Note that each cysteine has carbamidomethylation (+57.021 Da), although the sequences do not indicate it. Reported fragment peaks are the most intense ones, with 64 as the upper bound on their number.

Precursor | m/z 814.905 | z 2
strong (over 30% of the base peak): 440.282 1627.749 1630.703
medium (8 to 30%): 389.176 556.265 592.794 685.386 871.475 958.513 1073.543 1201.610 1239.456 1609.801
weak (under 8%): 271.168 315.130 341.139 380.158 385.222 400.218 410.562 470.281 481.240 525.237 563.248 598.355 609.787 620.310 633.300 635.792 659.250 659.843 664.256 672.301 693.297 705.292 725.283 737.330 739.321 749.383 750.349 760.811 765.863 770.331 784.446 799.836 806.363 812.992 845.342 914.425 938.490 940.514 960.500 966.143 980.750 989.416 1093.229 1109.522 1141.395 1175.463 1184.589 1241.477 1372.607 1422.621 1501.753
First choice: GAEGLQDSSVSGTPPVK
Conf.: 99%
Close rivals: none found
PTMs: none
Chemical formula: C68H113N19O27
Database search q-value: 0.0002
Protein's organism: Mus musculus
Stretches of unproven order: G1-G4, G12-T13, P14-K17
Labelled peaks: 440.282 y4; 598.355 y6; 685.386 y7; 784.446 y8; 871.475 y9; 958.513 y10; 1073.543 y11; 1201.610 y12; 315.130 b4; 556.265 b6; 845.342 b9; 940.514 y10-H2O; 1184.589 y12-NH3; 592.794 y12-NH3++

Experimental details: The sample originates from Mus musculus. Recorded for this sample: material: sperm from caudal epididymis; time: 8 weeks old; multiplexed genotypes: Tmem232 knockout and wild type. Proteolytic enzyme: trypsin. Mass spectrometer used: timsTOF Pro. Where isotope peaks gave a fragment's charge, it was converted to its singly charged m/z.